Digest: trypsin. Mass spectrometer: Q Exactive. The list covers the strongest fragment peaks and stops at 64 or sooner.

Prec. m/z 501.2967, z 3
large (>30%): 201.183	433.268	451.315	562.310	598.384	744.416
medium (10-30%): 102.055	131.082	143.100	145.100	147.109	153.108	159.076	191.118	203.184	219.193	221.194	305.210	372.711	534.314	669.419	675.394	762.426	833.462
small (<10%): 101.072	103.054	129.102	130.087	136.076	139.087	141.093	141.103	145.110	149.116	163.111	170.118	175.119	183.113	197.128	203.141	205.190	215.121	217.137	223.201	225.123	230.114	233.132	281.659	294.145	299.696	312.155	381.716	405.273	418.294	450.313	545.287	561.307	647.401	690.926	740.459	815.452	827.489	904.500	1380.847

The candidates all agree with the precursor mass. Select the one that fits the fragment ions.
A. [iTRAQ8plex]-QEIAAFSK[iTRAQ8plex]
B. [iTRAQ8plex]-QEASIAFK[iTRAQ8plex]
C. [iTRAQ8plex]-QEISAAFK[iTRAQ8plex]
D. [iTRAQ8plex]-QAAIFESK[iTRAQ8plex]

Final answer: C, [iTRAQ8plex]-QEISAAFK[iTRAQ8plex]. The b and y ion matches total 5 for A, 8 for B, 12 for C and 2 for D.

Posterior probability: 99%
Marked peaks: y1 451.315; y2 598.384; y2^2 299.696; y3 669.419; y4 740.459; y5 827.489; b1 433.268; b2 562.310; b3 675.394; b4 762.426; b5 833.462; b6 904.500; b2-NH3 545.287; b4-H2O 744.416; b5-H2O 815.452; a1 405.273; a2 534.314; a3 647.401; internal-SA-CO 131.082; internal-SA 159.076; internal-SAA 230.114; imm. Q 101.072; imm. E 102.055; intact tag 305.210